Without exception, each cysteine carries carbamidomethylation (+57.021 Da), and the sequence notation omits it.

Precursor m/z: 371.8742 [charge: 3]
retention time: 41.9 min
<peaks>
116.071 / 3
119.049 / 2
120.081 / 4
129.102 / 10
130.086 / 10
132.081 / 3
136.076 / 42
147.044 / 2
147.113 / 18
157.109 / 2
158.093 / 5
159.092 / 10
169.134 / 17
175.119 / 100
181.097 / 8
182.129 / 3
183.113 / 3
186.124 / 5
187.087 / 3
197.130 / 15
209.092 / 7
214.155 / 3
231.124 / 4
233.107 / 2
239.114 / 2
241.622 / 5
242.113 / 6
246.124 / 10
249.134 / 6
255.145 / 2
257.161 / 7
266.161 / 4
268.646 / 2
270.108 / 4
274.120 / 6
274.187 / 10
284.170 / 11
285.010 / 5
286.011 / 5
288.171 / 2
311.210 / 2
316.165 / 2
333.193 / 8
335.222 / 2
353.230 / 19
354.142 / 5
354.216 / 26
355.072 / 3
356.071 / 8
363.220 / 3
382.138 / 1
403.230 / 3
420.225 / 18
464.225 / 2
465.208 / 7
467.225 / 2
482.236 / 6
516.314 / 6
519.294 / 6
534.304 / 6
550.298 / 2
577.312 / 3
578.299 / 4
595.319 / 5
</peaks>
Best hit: KHTDLVSWK, almost certain, 99%
Mods: none
Elemental formula: C51H80N14O14
Precursor mass error: +2.6 ppm
From protein: Low molecular mass lipoprotein PBMHP-12 (P09335)
Neutral mass: 1112.601 Da
Order taken from the database: K1-H2, T3-D4
Peak labels: 420.225 (y3); 147.113 (y1); 159.092 (imm(W)); 129.102 (y1-H2O); 130.086 (y1-NH3); 333.193 (y2); 465.208 (b4-NH3); 519.294 (y4); 249.134 (b2-NH3); 482.236 (b4); 241.622 (b4 2+); 595.319 (b5); 354.142 (int. HTD); 578.299 (b5-NH3); 266.161 (b2); 577.312 (b5-H2O); 233.107 (b4-NH3 2+); 467.225 (int. HTDL); 464.225 (b4-H2O); 316.165 (y2-NH3)

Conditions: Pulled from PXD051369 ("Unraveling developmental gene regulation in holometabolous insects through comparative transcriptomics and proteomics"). The sample was prepared from Bombyx mori. Conditions of this sample: material: whole animal; time: egg, freshly laid (white); stage: egg. Enzyme: trypsin. Acquired on Orbitrap Exploris 480 with HCD.